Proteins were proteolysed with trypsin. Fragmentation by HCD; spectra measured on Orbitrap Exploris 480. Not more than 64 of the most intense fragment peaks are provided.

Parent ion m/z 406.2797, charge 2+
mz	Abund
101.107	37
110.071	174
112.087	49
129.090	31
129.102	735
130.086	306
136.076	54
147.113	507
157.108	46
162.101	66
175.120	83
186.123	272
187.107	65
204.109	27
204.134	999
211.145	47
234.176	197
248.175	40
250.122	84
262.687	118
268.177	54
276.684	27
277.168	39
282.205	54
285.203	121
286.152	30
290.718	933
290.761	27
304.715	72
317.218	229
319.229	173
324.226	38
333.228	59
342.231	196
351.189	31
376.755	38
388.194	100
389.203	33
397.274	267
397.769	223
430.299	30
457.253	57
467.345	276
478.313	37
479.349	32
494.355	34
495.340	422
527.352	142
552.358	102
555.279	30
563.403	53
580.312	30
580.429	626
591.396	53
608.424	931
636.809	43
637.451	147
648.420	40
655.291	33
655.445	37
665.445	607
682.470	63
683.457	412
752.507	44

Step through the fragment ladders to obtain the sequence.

Neutral precursor mass: 810.545 Da, from m/z 406.2797 at charge 2+.

y-ion series, C-terminus onward, starting at 19.018 (water plus a proton):
y1 147.113: +128.095 = K
y2 204.134: +57.021 = G
y3 317.218: +113.084 = L/I
y4 430.299: +113.081 = L/I
y5 527.352: +97.053 = P
y6 655.445: +128.093 = K
Step from the final y ion to the whole peptide (MH+): 156.11 = R

b series, N-terminal end first, starting from the mass of a proton (1.007):
b2 285.203: +284.196 = perhaps K + R (order unknown)
b4 495.340: +210.137 = perhaps L/I + P (order unknown)
b5 608.424: +113.084 = L/I
b6 665.445: +57.021 = G
Mass difference, last b ion to MH+ minus H2O: 128.10 = K

It matches RKPLLGK, which is 810.544 Da by calculation. Telling L from I takes more than these masses.

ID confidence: 99%
Ion assignments: {"imm(K)": 101.107, "imm(R-NH3)": 112.087, "y1-H2O+": 129.102, "y1-NH3+": 130.086, "y1+": 147.113, "y2-H2O+": 186.123, "y2-NH3+": 187.107, "y2+": 204.134, "int(PL)": 211.145, "b4++": 248.175, "b2-NH3+": 268.177, "b2+": 285.203, "b5++": 304.715, "y3+": 317.218, "int(PLL)": 324.226, "b6++": 333.228, "precursor-H2O++": 397.274, "precursor-NH3++": 397.769, "y4+": 430.299, "a4+": 467.345, "b4-NH3+": 478.313, "b4+": 495.340, "y5+": 527.352, "a5+": 580.429, "b5-NH3+": 591.396, "b5+": 608.424, "a6+": 637.451, "b6-NH3+": 648.420, "y6+": 655.445, "b6+": 665.445}